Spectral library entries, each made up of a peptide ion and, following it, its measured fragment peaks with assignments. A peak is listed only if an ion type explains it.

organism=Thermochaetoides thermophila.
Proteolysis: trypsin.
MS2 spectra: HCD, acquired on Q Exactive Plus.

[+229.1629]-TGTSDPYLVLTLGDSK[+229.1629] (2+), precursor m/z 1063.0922
136.075 11 imm(Y)
230.170 54 whole tag
331.217 9 b1+
376.274 24 y1+
463.307 38 y2+
576.319 7 b4+
635.356 17 y4+
691.344 100 b5+
748.440 11 y5+
849.483 26 y6+
951.460 11 b7+
962.570 23 y7+
1054.084 10 prec-H2O++
1054.590 17 prec-H2O++ isotope
1163.611 21 b9+
1276.695 15 b10+
1377.740 5 b11+
1434.836 53 y11+
1662.867 8 b14+
How sure: 99%

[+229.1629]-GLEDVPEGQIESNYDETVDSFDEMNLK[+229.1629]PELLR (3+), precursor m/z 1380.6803
175.118 12 y1+
227.102 6 internal PE
230.169 18 whole tag
284.123 2 internal PEG
287.191 6 b1+
288.201 3 y2+
372.280 5 a2+
400.275 5 b2+
401.285 6 y3+
412.181 8 internal PEGQ
492.824 3 y6++
525.264 4 internal PEGQI
529.316 7 b3+
549.367 3 y7++
627.381 38 y5+
644.343 100 b4+
671.908 8 y9++
715.418 8 a5+
736.428 20 y10++
743.412 73 b5+
793.942 4 y11++
910.991 33 y13++
968.500 7 y14++
969.508 10 b7+
984.642 9 y6+
1026.529 8 b8+
1068.560 5 y16++
1097.713 4 y7+
1124.072 4 y17-H2O++
1133.086 6 y17++
1133.582 9 y17++ isotope
1154.592 16 b9+
1190.591 3 y18++
1211.770 4 y8+
1267.672 8 b10+
1342.799 5 y9+
1372.661 3 y21++
1374.688 4 prec-H2O+++
1375.010 14 prec-NH3+++
1396.704 6 b11+
1471.845 6 y10+
1690.817 3 y27-NH3++
1699.320 4 y27++
1820.951 3 y13+
1875.869 3 b15+
1935.982 4 y14+
How sure: 99%